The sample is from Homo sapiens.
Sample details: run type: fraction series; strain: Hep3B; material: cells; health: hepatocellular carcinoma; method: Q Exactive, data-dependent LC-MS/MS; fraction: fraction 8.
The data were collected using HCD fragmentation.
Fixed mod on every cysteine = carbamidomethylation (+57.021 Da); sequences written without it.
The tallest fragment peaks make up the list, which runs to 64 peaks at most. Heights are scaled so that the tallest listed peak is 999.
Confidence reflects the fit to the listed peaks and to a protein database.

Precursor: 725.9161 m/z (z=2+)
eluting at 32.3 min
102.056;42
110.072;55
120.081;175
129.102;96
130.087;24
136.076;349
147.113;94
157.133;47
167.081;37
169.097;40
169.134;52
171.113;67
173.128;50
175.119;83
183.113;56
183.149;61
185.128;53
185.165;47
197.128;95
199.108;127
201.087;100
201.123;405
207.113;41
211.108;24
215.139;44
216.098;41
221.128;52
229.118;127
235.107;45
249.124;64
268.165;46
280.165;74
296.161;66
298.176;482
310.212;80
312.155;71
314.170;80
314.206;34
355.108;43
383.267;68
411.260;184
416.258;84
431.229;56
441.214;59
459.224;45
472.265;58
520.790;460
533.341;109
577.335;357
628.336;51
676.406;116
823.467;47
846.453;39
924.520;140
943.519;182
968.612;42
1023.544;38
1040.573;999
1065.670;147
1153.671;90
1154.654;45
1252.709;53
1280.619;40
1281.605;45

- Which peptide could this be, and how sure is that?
  TPVLPPTITDQIR
Chance of being right: 0.99

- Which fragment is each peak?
  y1 (175.119), y3 (416.258), y8 (943.519), y8²⁺ (472.265), y9 (1040.573), y9²⁺ (520.790), y10 (1153.671), y10²⁺ (577.335), b2 (199.108), b3 (298.176), b4 (411.260), y9-NH3 (1023.544), b3-H2O (280.165), a2 (171.113), a4 (383.267), internal PV-CO (169.134), internal PV (197.128), internal TI (215.139), internal PPT (296.161), internal PVL (310.212)

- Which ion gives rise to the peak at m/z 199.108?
  Peak m/z 199.108 -> b2: the first 2 residues (TP), charge 1+.

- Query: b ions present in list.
  b2, b3 and b4.